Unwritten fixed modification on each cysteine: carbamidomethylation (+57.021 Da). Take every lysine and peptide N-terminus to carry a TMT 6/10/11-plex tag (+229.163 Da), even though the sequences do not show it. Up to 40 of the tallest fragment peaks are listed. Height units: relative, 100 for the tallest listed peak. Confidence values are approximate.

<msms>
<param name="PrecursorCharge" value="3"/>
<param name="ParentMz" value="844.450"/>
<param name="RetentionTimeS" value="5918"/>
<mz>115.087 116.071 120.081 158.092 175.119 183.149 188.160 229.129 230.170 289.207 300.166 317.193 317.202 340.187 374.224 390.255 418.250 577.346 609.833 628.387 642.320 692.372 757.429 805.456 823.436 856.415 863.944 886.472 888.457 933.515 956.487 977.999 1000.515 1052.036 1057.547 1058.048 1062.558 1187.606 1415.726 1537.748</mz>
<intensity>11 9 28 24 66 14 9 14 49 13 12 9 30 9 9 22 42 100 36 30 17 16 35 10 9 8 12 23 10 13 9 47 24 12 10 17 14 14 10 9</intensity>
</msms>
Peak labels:
175.12 → y1 +R
317.19 → y3 +AA
577.35 → y5 +FL
692.37 → y6 +D
805.46 → y7 +I
933.52 → y8 +Q
1062.56 → y9 +E
609.83 → y10++ +R
823.44 → y14++
1057.55 → y18++
317.20 → b1 +S
418.25 → b2 +T
628.39 → b4 +PL
757.43 → b5 +E
886.47 → b6 +E
1000.52 → b7 +N
863.94 → b13++
978.00 → b15++ +ID
158.09 → y1-NH3
229.13 → y2-NH3
300.17 → y3-NH3
1415.73 → y12-NH3
289.21 → a1
390.26 → a2
340.19 → internal PLE
120.08 → imm F
230.17 → cleaved tag
1058.05 → y18++ 13C
Ranked matches:
1. STPLEENVVDREQIDFLAAR (confidence 99%)
PTMs: only the fixed ones; Chemical formula: C107[13C]4H180N29[15N]O37; Calculated monoisotopic mass: 2530.3230 Da; Cleavages seen: 14 of 19; Organism: Homo sapiens; Order not shown by the fragments: P3-L4, V8-D10, F16-L17

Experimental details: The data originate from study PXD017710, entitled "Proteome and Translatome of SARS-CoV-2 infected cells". The sample analysed here came from Homo sapiens. Sample conditions: run type: fraction series; material: cells; fraction: 2. Digestion was done with trypsin. Fragmentation: HCD; instrument: Q Exactive HF.